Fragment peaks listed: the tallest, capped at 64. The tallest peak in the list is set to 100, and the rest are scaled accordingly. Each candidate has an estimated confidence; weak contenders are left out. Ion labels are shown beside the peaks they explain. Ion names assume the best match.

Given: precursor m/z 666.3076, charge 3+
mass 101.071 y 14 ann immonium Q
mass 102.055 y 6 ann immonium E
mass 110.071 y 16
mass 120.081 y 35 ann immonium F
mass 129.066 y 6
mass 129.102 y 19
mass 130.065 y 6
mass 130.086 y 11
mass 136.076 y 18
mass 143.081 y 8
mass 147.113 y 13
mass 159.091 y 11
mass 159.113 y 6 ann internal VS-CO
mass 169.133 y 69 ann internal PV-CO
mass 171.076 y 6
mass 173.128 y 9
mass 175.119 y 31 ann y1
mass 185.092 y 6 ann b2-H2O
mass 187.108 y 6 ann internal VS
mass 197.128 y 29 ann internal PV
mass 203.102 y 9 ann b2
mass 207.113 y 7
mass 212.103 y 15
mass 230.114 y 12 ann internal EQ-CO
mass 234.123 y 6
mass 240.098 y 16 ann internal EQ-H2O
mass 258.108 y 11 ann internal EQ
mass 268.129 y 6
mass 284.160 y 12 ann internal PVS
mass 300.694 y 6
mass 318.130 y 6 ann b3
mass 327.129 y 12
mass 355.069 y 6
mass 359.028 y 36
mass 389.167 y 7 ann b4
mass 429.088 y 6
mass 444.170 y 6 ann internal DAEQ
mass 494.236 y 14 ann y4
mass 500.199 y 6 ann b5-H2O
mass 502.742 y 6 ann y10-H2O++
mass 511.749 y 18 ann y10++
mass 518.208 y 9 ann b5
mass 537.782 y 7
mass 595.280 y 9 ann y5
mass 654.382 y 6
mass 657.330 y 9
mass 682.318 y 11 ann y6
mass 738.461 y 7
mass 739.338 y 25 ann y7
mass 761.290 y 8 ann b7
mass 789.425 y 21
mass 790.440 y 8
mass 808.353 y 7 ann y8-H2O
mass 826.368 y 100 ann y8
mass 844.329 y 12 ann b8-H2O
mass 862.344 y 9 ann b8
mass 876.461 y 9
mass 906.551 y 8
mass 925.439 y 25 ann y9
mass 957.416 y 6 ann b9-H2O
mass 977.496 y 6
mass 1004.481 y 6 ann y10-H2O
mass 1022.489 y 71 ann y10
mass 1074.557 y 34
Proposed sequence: TTDAEQDTIPVSGSTGFDR (0.99)
PTMs: none | Formula: C82H129N23O35 | Protein: Heterochromatin protein 1 (Su(var)205, P05205) | Observed mass: 1995.901 Da

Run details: The sample material stems from Drosophila melanogaster. The digestion used trypsin. Instrument: Q Exactive (fragmentation by HCD).